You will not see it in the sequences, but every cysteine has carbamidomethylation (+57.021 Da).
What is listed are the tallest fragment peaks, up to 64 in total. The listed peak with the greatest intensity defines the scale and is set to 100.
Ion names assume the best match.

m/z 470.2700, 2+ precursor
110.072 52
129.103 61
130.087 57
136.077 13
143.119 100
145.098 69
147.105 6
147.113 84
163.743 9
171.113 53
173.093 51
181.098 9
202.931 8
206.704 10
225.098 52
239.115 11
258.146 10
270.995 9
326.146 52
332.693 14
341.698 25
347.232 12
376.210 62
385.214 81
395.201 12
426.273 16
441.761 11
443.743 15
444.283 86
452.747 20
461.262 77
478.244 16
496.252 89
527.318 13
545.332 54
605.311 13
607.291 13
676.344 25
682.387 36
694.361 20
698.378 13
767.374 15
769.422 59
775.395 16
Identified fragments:
147.113 → y1 +K
347.232 → y3 +TV
444.283 → y4 +P
545.332 → y5 +T
682.387 → y6 +H
341.698 → y6^2
769.422 → y7 +S
385.214 → y7^2
441.761 → y8^2 +L
171.113 → b2 +GL
258.146 → b3 +S
395.201 → b4 +H
496.252 → b5 +T
694.361 → b7 +PT
129.103 → y1-H2O
130.087 → y1-NH3
426.273 → y4-H2O
527.318 → y5-H2O
332.693 → y6-H2O^2
376.210 → y7-H2O^2
478.244 → b5-H2O
676.344 → b7-H2O
143.119 → a2
461.262 → prec-H2O^2
225.098 → internal SH
239.115 → internal HT
326.146 → internal SHT
110.072 → imm. H
Proposed sequence: GLSHTPTVK - probable
Modifications: none
Calculated monoisotopic mass: 938.5185 Da
Mass error: +7.4 ppm
Protein: E3 ubiquitin-protein ligase pellino homolog 1 (PELI1, Q96FA3)
Protein positions: 258-266
Organism: Homo sapiens

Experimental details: Origin (species): Homo sapiens. Fragmentation: HCD.